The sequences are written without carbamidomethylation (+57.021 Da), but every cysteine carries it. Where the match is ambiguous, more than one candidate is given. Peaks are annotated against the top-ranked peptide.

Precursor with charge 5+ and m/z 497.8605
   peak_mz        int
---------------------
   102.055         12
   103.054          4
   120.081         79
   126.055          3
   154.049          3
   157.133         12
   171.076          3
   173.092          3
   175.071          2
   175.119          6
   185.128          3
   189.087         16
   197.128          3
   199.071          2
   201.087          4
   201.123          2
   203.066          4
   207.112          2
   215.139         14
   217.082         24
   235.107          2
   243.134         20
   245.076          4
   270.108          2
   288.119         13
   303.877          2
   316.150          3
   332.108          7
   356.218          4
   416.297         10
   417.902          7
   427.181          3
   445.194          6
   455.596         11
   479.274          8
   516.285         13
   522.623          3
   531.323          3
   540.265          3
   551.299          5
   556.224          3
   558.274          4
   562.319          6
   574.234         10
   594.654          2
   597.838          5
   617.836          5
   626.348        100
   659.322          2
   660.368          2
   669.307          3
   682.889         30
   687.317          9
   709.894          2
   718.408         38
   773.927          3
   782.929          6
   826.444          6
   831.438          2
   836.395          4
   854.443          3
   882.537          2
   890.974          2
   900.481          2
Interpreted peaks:
m/z 175.119: y1 +R
m/z 416.297: y3 +KI
m/z 531.323: y4 +D
m/z 660.368: y5 +E
m/z 854.443: y7 +GH
m/z 562.319: y9(2+) +LR
m/z 597.838: y10(2+) +A
m/z 626.348: y11(2+) +G
m/z 417.902: y11(3+)
m/z 682.889: y12(2+) +I
m/z 455.596: y12(3+)
m/z 718.408: y13(2+) +A
m/z 479.274: y13(3+)
m/z 782.929: y14(2+) +E
m/z 826.444: y15(2+) +S
m/z 551.299: y15(3+)
m/z 243.134: b2 +LE
m/z 356.218: b3 +I
m/z 558.274: b5 +SD
m/z 687.317: b6 +E
m/z 617.836: y11-NH3(2+)
m/z 709.894: y13-NH3(2+)
m/z 773.927: y14-H2O(2+)
m/z 890.974: y16-H2O(2+)
m/z 540.265: b5-H2O
m/z 669.307: b6-H2O
m/z 215.139: a2
m/z 659.322: a6
m/z 157.133: internal-AI-CO
m/z 173.092: internal-EA-CO
m/z 175.071: internal-SD-CO
m/z 185.128: internal-AI
m/z 189.087: internal-SE-CO
m/z 199.071: internal-SE-H2O
m/z 201.087: internal-EA
m/z 201.123: internal-IS
m/z 203.066: internal-SD
m/z 207.112: internal-FS-CO
m/z 217.082: internal-SE
m/z 235.107: internal-FS
m/z 245.076: internal-DE
m/z 270.108: internal-SEA-H2O
m/z 288.119: internal-SEA
m/z 316.150: internal-ISD
m/z 332.108: internal-SDE
m/z 445.194: internal-EISD
m/z 102.055: immonium E
m/z 120.081: immonium F
Match: LEISDEFSEAIGALRGHEDKIR [very high]
Formula: C107H173N31O37
Precursor error: +2.1 ppm
Explained intensity: 90%
Bond coverage: 16 of 21
Precursor neutral mass: 2484.266 Da

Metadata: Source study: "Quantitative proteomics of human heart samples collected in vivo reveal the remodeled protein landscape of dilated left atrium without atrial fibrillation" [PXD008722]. The sample under study is from Homo sapiens. Recorded for this sample: material: right atrium biopsy; clinical group: mitral valve regurgitation; fraction: 9. Peptides were generated by digestion with trypsin. Fragmentation: HCD; instrument: Q Exactive.